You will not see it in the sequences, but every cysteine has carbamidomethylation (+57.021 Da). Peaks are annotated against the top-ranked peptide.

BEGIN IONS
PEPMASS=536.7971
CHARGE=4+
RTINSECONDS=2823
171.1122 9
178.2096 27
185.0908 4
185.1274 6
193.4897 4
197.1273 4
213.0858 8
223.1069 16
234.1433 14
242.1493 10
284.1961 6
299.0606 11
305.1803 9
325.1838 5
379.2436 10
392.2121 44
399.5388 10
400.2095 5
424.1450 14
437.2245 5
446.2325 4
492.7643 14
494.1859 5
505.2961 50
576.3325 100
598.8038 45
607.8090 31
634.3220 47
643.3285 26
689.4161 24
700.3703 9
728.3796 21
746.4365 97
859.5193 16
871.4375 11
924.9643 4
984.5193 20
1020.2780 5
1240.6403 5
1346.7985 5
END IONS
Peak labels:
234.1433: y2 +SK
305.1803: y3 +A
392.2121: y4 +S
505.2961: y5 +L
576.3325: y6 +A
689.4161: y7 +L
746.4365: y8 +G
859.5193: y9 +L
379.2436: b3 +KHI
871.4375: b8
984.5193: b9 +I
492.7643: b9(2+)
607.8090: b11(2+) +ET
643.3285: b12(2+) +A
728.3796: b14(2+) +LG
598.8038: b11-18(2+)
634.3220: b12-18(2+)
171.1122: int. GI
185.1274: int. AL
242.1493: int. ALG
284.1961: int. LGL
Putative IDs:
- KHIYTNGGIETALGLALSASK - 99%
PTMs: none
Chemical formula: C95H158N26O30
Precursor error: -2.1 ppm
Bond coverage: 12 of 20
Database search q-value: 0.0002
Neutral mass: 2143.159 Da

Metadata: The sample material stems from Mycolicibacterium smegmatis. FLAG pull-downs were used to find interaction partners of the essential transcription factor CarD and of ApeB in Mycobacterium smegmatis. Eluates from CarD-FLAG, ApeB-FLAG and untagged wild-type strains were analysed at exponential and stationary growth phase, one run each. Recorded for this sample: material: cells; genotype: CarD-FLAG; treatment: anhydrotetracycline induction; dose: 1 ng/mL anhydrotetracycline; time: exponential phase (6 h); medium: Middlebrook 7H9 with 0.2% glycerol and 0.05% Tween 80; extract: anti-FLAG immunoprecipitation eluate. The sample was digested using trypsin. Fragment spectra were generated by HCD and measured on Orbitrap Fusion Lumos.